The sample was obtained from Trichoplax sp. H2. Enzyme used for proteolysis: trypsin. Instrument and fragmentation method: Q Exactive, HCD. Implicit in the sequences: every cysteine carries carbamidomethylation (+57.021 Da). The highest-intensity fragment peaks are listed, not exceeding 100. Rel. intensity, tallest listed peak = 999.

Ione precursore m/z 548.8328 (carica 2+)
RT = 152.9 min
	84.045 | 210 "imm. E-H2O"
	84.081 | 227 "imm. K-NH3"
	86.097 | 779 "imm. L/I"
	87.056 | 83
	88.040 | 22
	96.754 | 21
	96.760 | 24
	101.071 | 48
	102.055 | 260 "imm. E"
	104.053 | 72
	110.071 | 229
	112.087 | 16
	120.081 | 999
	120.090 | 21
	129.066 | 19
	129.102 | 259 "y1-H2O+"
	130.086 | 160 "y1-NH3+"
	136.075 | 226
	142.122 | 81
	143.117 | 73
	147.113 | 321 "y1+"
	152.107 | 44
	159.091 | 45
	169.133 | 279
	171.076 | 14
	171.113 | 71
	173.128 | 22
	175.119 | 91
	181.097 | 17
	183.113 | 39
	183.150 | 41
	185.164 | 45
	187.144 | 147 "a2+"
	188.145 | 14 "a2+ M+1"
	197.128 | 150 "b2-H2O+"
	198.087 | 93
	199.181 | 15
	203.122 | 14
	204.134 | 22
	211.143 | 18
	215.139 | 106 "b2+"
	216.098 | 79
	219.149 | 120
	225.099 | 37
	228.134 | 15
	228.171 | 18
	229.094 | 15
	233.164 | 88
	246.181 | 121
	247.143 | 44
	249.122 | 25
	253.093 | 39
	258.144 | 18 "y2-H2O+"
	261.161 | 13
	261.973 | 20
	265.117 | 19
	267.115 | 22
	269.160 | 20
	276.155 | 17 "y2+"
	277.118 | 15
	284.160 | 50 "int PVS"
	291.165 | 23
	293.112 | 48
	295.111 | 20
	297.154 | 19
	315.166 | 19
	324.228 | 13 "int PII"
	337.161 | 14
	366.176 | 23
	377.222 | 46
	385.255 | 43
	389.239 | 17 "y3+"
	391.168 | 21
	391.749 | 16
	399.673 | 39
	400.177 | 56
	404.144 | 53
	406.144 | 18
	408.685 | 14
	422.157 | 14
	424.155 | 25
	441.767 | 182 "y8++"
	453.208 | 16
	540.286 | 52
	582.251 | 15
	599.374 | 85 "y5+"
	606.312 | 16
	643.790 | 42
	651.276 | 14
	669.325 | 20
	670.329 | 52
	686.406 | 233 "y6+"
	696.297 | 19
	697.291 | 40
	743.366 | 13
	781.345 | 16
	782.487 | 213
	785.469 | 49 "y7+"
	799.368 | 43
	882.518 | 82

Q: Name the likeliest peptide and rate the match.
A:
1. LTPVSPIIEK, near certain, 99%

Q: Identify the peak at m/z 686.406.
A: The signal at m/z 686.406 is annotated y6+: the last 6 residues (SPIIEK), charge 1+.

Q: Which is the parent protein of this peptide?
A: Trafficking protein particle complex subunit 13 (TRIADDRAFT_58871, B3S3W6, Trichoplax adhaerens), residues 262 to 271.

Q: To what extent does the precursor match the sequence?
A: The expected m/z is 548.8343, making the error -2.7 ppm.

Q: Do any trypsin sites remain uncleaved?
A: No site was missed.